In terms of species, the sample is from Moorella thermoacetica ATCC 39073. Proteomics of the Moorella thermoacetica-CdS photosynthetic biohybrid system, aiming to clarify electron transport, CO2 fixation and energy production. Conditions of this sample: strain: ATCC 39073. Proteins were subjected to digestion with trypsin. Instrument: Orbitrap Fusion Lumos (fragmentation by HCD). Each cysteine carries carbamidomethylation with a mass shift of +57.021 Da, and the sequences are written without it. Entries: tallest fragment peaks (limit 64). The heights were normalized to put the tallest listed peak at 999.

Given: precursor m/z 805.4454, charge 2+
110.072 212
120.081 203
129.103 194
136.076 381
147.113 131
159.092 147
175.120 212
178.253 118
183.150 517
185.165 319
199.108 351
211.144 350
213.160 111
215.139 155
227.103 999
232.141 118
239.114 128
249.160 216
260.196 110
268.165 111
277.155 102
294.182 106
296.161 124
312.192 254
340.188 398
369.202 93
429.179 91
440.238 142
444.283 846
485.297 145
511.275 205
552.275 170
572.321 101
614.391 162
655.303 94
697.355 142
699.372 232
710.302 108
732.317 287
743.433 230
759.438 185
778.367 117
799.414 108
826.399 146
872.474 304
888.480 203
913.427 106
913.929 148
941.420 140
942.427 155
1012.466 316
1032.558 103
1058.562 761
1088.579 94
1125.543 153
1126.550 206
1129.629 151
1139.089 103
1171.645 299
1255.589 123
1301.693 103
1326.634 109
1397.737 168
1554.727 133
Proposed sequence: VLPEIWEEGLPSLK
Confidence in the match: secure
Modifications: none; Chemical formula: C76H120N16O22; Calculated mass: 1608.8763 Da; Mass error: -0.0 ppm; Precursor neutral mass: 1608.876 Da; Order not fixed by the main ion series: V1-L2, P3-E4, G9-L10, P11-S12
Marked peaks: y1-H2O 129.10, y1 147.11, Imm-W 159.09, a2 185.17, b2 213.16, y2 260.20, internal GLP 268.17, internal LPE 340.19, y4 444.28, y6 614.39, y12 2+ 699.37, y7 743.43, y8 872.47, y9 1058.56, y10 1171.65, y12 1397.74